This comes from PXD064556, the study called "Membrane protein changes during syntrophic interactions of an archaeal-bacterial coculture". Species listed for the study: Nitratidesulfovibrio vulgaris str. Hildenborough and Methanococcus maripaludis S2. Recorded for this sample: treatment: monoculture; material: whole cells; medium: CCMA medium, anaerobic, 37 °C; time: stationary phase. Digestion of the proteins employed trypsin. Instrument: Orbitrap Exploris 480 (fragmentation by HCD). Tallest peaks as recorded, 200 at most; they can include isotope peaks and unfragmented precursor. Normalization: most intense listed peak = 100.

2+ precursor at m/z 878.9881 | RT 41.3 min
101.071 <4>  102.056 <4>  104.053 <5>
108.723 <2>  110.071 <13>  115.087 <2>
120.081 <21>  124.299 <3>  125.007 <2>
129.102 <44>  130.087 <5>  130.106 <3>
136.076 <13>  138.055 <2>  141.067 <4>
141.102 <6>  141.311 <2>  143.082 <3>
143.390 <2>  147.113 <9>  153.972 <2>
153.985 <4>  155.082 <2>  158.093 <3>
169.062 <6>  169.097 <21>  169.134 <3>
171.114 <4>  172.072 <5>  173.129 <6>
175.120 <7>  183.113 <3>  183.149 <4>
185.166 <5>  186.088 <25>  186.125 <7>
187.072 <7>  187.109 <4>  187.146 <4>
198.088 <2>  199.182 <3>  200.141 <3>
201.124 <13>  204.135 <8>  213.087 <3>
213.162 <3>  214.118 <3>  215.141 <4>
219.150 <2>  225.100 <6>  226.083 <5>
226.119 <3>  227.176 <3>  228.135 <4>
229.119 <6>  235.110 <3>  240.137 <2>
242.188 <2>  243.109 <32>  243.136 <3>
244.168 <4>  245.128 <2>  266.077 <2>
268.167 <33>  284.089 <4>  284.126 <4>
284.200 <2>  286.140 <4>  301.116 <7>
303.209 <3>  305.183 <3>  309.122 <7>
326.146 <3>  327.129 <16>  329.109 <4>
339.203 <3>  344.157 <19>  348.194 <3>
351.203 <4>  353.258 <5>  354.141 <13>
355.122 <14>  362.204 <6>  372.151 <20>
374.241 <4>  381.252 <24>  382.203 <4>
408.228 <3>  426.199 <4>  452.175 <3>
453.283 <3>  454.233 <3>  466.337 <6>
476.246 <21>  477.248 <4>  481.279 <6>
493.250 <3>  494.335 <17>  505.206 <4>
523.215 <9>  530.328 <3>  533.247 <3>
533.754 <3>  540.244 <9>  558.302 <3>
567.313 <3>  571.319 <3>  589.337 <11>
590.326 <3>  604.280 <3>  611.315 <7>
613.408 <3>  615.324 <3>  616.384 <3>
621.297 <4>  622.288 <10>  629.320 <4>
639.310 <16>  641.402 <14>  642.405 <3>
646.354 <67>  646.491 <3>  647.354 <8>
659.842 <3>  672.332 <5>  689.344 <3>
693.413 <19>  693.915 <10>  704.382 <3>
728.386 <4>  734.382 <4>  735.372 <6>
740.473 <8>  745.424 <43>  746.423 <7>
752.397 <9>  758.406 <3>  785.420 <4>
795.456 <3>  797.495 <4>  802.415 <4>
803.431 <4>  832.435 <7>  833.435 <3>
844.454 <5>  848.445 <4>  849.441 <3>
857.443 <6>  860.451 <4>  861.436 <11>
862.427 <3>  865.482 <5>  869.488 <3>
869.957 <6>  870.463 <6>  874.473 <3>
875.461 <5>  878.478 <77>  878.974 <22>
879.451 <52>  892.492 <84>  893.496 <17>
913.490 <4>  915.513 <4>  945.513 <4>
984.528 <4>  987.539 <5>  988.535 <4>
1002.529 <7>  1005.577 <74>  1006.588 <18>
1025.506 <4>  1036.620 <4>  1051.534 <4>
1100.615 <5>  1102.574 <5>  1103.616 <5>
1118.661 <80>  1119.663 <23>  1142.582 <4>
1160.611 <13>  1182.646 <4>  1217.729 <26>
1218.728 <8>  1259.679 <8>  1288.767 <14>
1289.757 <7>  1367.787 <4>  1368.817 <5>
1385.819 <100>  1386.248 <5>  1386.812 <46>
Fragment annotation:
102.056 → immonium E
120.081 → immonium F
129.102 → y1-H2O
130.087 → y1-NH3
130.106 → y1-H2O+i
141.102 → int. PA-CO
147.113 → y1
158.093 → a2
169.062 → b2-NH3
169.097 → int. PA
171.114 → int. AV
172.072 → int. NG
185.166 → int. VL-CO
186.088 → b2
186.125 → y2-H2O
187.072 → int. GE
187.109 → y2-NH3
199.182 → int. LL-CO
200.141 → int. IN-CO
204.135 → y2
213.162 → int. VL
225.100 → b3-H2O
226.083 → b3-NH3
227.176 → int. LL
228.135 → int. IN
243.109 → b3
268.167 → int. PAV
284.126 → int. GEP
284.200 → int. AVL
301.116 → int. NGE
305.183 → y3
344.157 → a4
354.141 → b4-H2O
355.122 → b4-NH3
362.204 → y4
372.151 → b4
381.252 → int. PAVL
452.175 → b5-NH3
476.246 → y5
477.248 → y5+i
494.335 → int. PAVLL
523.215 → b6-NH3
540.244 → b6
571.319 → y6-H2O
589.337 → y6
611.315 → a7
621.297 → b7-H2O
622.288 → b7-NH3
639.310 → b7
641.402 → int. PAVLLF
642.405 → int. PAVLLF+i
646.354 → y7
647.354 → y7+i
693.413 → y14(2+)
693.915 → y14(2+)+i
734.382 → b8-H2O
735.372 → b8-NH3
745.424 → y8
746.423 → y8+i
752.397 → b8
865.482 → b9
874.473 → y9-H2O
875.461 → y9-NH3
892.492 → y9
893.496 → y9+i
1005.577 → y10
1006.588 → y10+i
1118.661 → y11
1119.663 → y11+i
1217.729 → y12
1218.728 → y12+i
1288.767 → y13
1385.819 → y14
1386.812 → y14+i
What it could be:
#1 ANGEPAVLLFVGINGTGK | 99%
PTMs: none; Molecular formula: C79H129N21O24; Theoretical neutral mass: 1755.9519 Da; Precursor error: +5.5 ppm; Explained intensity: 65%; Bond coverage: 16 of 17; Protein: Signal recognition particle receptor FtsY (ftsY, Q6LZE6); Neutral mass: 1755.962 Da; Order taken from the database: A1-N2